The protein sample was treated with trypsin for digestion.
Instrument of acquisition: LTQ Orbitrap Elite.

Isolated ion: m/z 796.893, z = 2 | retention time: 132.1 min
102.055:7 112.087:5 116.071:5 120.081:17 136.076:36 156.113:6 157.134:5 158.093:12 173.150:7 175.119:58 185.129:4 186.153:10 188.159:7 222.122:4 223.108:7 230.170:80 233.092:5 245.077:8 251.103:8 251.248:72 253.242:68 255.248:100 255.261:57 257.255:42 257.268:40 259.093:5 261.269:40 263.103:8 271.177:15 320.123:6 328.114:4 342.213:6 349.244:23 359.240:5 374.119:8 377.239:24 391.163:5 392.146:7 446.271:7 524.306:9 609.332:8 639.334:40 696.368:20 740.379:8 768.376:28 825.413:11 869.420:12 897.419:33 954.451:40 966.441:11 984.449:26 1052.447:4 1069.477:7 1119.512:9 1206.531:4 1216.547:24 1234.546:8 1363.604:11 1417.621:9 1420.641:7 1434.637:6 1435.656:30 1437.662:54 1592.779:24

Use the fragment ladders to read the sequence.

For the precursor at m/z 796.893 in charge state 2+, the neutral mass is 1591.771 Da.

y ladder (C-terminus first), start = water + proton (19.018):
y1 175.119: +156.101 = R
y3 359.240: +184.121 = a mass that would fit A + L/I
y4 446.271: +87.031 = S
y5 609.332: +163.061 = Y
y6 696.368: +87.036 = S
y7 825.413: +129.045 = E
y8 954.451: +129.038 = E
y9 1069.477: +115.026 = D
y10 1216.547: +147.070 = F
Last y ion to MH+: 376.23 = F with the terminal +229.16

The b ladder begins at 1.007 (a proton) and is read from the N-terminus:
b1 377.239: +376.232 = F with the terminal +229.16
b2 524.306: +147.067 = F
b3 639.334: +115.028 = D
b4 768.376: +129.042 = E
b5 897.419: +129.043 = E
b6 984.449: +87.030 = S
b8 1234.546: +250.097 = a mass that would fit S + Y
What remains between the final b ion and the whole peptide (MH+, less water)? 340.22 = a gap that this step does not resolve

These singly charged ions give only part of the sequence: [TMT6plex]-FFDEESYS[gap 184.121]R.

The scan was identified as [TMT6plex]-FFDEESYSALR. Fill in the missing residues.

Gap 184.121 -> AL (184.121)
The whole peptide comes to 1591.772 Da, against 1591.771 measured.

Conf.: near certain
Marked peaks: {"immonium E": 102.055, "immonium R-NH3": 112.087, "immonium F": 120.081, "immonium Y": 136.076, "y1-NH3": 158.093, "y1": 175.119, "tag ion": 230.170, "y2-NH3": 271.177, "y3-NH3": 342.213, "a1": 349.244, "y3": 359.240, "internal DEE": 374.119, "b1": 377.239, "internal FDE": 392.146, "y4": 446.271, "b2": 524.306, "y5": 609.332, "b3": 639.334, "y6": 696.368, "a4": 740.379, "b4": 768.376, "y7": 825.413, "a5": 869.420, "b5": 897.419, "y8": 954.451, "b6-H2O": 966.441, "b6": 984.449, "y9-NH3": 1052.447, "y9": 1069.477, "y10": 1216.547, "b8": 1234.546, "prec": 1592.779}